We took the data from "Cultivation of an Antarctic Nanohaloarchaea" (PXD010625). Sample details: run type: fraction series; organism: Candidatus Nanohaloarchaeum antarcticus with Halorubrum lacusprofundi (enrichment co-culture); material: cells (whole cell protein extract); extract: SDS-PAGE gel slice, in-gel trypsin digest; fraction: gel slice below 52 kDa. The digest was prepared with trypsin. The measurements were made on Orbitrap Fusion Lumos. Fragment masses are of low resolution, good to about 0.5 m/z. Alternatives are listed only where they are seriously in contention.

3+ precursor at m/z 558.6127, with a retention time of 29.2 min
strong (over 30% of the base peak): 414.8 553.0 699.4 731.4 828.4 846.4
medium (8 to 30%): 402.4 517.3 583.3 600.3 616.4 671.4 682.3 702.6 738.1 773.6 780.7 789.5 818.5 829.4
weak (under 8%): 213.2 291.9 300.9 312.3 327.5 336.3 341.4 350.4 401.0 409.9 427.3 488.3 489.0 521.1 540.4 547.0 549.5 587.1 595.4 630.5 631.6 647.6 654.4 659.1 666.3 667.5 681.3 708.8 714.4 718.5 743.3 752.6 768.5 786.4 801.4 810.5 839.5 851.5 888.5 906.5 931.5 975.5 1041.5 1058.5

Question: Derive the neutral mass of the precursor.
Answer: Neutral mass: 1672.816 Da; formula: (m/z − 1.00728) × 3.

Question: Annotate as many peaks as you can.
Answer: y3 at 402.4 | y7 2+ at 414.8 | y8 2+ at 488.3 | y4 at 517.3 | precursor-H2O 3+ at 553.0 | b5-NH3 at 583.3 | b5 at 600.3 | y5 at 616.4 | y11-H2O 2+ or a6 at 671.4 | b6-NH3 at 682.3 | b6 at 699.4 | y6-NH3 at 714.4 | y6 at 731.4 | y12 2+ at 738.1 | y13 2+ at 773.6 | y7-H2O at 810.5 | a7 at 818.5 | y7 at 828.4 | y7 M+1 at 829.4 | b7 at 846.4 | y8 at 975.5 | b9-NH3 at 1041.5 | b9 at 1058.5

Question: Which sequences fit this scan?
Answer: QADREVFPDVDVQR (0.99)

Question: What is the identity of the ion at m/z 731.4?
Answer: Assignment for m/z 731.4: y6, i.e. the last 6 residues (DVDVQR), charge 1+.

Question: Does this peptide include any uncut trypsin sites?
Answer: Cleavage did not occur after R4; the total is 1.

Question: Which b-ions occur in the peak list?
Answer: b5, b6, b7 and b9.

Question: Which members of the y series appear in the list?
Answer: y3, y4, y5, y6, y7, y8, y12 and y13.